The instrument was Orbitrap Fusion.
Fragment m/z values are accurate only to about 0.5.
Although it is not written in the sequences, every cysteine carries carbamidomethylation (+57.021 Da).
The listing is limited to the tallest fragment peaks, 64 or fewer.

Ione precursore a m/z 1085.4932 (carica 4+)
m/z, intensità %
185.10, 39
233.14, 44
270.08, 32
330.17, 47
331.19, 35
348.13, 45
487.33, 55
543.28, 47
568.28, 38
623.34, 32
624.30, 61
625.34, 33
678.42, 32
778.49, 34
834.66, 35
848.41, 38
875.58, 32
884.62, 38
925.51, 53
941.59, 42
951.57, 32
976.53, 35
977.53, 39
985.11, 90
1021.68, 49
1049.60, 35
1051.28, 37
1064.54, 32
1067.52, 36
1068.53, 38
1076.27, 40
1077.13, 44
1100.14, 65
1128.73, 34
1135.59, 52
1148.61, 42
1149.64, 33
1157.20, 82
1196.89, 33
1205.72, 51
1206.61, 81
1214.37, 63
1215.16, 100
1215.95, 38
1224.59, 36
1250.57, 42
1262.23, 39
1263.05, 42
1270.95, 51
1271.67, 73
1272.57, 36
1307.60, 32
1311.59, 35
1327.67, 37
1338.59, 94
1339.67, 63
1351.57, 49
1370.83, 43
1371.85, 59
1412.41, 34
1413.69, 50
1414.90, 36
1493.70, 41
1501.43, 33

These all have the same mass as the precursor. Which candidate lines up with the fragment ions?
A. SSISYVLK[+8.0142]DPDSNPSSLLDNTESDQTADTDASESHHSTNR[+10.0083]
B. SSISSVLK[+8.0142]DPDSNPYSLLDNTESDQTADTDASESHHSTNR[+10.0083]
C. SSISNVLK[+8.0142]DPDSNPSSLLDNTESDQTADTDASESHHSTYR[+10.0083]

B; SSISSVLK[+8.0142]DPDSNPYSLLDNTESDQTADTDASESHHSTNR[+10.0083]. Tally of matched b and y ions: 22 for A, 25 for B and 7 for C.

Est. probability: 99%
Peak identities: 185.10 y1, 487.33 y4, 624.30 y5, 848.41 y7, 977.53 y8, 1064.54 y9, 1135.59 y10, 1250.57 y11, 1351.57 y12, 1100.14 y20²⁺, 1157.20 y21²⁺, 1214.37 y22²⁺, 1270.95 y23²⁺, 1327.67 y24²⁺, 1501.43 y27²⁺, 925.51 b9, 1224.59 b12, 1338.59 b13, 543.28 b6-H2O, 625.34 y5 isotope, 1339.67 b13 isotope